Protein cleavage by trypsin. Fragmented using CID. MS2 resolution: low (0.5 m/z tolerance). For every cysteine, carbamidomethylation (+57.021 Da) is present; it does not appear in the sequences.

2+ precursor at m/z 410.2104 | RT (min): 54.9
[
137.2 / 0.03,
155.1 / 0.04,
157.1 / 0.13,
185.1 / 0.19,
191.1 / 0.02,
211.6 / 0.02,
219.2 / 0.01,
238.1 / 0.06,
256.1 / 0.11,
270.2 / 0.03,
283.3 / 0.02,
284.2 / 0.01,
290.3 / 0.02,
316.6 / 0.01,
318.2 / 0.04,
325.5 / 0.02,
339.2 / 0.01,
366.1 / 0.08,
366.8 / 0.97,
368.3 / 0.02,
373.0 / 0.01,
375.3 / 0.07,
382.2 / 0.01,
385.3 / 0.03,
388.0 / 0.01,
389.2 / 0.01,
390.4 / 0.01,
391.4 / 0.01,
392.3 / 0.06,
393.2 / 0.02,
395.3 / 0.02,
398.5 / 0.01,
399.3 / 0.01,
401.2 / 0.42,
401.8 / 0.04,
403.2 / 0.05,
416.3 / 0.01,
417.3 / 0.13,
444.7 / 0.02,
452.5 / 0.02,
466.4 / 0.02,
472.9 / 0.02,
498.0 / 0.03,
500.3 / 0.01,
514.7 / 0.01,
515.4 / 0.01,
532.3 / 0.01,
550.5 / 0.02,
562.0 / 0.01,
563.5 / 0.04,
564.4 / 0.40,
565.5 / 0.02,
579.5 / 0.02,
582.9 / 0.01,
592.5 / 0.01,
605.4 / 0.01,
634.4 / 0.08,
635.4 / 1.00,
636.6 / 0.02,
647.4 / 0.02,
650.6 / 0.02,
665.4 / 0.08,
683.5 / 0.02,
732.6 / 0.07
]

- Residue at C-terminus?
  Lysine, i.e. K.

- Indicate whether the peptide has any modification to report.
  Yes, the peptide has a heavy SILAC label on K7.

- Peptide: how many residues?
  A total of 7 residues.

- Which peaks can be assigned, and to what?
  [(137.2, "y1-H2O"), (155.1, "y1"), (157.1, "a2"), (185.1, "b2"), (238.1, "b3-H2O"), (256.1, "b3"), (270.2, "y2"), (318.2, "y5++"), (366.8, "y6++"), (375.3, "a4"), (385.3, "b4-H2O"), (401.2, "precursor-H2O++"), (403.2, "b4"), (417.3, "y3"), (550.5, "b5"), (564.4, "y4"), (565.5, "y4 isotope"), (635.4, "y5"), (636.6, "y5 isotope"), (665.4, "b6"), (732.6, "y6")]

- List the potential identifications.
  * SPAFFDK[Label:13C(6)15N(2)], 99%

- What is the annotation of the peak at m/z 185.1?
  The peak at m/z 185.1 is the ion b2, which here means the first 2 residues (SP), charge 1+.

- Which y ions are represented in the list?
  y1, y2, y3, y4, y5 and y6.